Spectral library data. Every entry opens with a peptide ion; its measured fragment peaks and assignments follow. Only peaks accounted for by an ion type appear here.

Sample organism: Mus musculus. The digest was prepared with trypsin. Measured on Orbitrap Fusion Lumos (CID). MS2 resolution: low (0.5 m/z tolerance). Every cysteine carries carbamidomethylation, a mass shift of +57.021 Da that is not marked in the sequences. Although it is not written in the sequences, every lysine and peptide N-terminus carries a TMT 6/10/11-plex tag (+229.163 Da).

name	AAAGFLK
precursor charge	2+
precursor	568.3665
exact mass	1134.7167
MZ	Relative	Annotation
273.20	23	a1
301.24	56	b1
372.27	54	b2
376.28	84	y1
443.32	55	b3
489.40	52	y2
500.33	27	b4
559.50	100	p-H2O++
629.47	23	b5-H2O
647.36	50	b5
693.50	86	y4
760.46	37	b6
764.51	71	y5
835.56	94	y6
Confidence: firm